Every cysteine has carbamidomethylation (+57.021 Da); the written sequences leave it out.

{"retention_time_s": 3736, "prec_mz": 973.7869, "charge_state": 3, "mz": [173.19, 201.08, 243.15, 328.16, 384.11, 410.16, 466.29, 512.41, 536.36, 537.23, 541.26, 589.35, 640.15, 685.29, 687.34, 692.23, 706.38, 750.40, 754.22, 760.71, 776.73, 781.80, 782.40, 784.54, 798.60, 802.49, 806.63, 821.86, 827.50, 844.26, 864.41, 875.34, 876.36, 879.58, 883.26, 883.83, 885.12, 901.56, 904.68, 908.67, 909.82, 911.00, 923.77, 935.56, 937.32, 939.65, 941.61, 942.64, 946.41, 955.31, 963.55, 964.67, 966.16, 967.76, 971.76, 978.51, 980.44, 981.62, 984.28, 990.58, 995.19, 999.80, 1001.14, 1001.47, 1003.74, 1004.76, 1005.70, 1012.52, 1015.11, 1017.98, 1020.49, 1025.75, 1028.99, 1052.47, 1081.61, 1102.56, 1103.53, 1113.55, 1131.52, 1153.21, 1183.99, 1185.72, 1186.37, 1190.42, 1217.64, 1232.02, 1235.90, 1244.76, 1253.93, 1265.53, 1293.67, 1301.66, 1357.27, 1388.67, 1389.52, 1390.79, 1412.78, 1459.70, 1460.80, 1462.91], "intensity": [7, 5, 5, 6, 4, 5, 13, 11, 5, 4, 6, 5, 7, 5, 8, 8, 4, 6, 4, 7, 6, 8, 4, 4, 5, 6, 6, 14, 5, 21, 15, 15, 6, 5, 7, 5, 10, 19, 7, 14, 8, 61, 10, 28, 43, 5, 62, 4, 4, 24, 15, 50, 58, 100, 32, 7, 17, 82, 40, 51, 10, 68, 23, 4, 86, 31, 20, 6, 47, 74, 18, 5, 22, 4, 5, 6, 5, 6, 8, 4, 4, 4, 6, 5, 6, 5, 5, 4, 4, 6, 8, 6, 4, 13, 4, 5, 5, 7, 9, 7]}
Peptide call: SGEGGTSEFIAGEEGVFYYICTVPGHR
Confidence: strong
Other contenders: n/a
PTMs: only the fixed ones; Molecular formula: C129H187N33O43S; Precursor error: +7.1 ppm; Matched intensity: 9%; Bonds covered: 5 of 26; Neutral mass: 2918.339 Da; Residues the ladder does not order: S1-V16, I20-V23, P24-R27
Matched peaks:
466.29 y4
687.34 b8-H2O
939.65 y8
967.76 prec-H2O+++
1102.56 y9
1103.53 y9 isotope
1265.53 y10
1412.78 y11

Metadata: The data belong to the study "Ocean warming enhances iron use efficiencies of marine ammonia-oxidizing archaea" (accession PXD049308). The biological source of the sample is Nitrosopumilus maritimus SCM1. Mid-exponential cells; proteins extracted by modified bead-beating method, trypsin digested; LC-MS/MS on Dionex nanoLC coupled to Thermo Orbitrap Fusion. Sample conditions: strain: SCM1; material: whole cells; medium: trace metal clean medium with 1 mM ammonia. Enzyme used for proteolysis: trypsin. Acquisition was done on Orbitrap Fusion. Fragments were measured at unit resolution, so match them within 0.5 m/z.